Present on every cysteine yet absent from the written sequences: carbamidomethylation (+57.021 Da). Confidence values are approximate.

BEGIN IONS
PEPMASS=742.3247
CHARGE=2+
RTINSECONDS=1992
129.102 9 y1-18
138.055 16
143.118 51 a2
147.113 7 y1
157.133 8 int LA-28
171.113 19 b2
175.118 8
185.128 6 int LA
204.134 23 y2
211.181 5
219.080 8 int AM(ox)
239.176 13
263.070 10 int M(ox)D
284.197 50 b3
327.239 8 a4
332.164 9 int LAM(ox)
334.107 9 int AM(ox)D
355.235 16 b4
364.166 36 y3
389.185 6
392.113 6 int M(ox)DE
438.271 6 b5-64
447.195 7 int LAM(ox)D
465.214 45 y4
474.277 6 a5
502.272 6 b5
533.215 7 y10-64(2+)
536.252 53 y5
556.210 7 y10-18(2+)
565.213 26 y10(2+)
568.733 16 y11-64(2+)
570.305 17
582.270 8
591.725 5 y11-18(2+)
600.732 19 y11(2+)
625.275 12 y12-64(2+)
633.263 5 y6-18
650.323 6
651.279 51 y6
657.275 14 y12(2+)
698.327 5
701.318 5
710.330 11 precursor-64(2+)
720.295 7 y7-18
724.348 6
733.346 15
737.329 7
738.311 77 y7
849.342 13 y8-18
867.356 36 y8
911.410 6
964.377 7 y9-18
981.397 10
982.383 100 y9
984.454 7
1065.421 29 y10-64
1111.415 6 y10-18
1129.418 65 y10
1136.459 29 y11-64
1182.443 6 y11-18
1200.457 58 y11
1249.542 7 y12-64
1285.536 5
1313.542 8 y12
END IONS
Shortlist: {"GILAM(ox)DESN(deam)ATCGK": 0.99}
PTMs: oxidation on M5 and deamidation on N9 | Formula: C58H98N16O25S2 | Precursor error: +1.2 ppm | Explained intensity: 88% | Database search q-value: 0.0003 | Order taken from the database: G1-I2

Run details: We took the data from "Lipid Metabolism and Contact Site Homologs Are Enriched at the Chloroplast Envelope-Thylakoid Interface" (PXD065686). The sample comes from Lathyrus oleraceus. Experimental condition: material: chloroplast membrane fraction; extract: sucrose gradient membrane fraction, in-gel tryptic digest. The enzyme used for digestion was trypsin. Data acquired on Orbitrap Eclipse.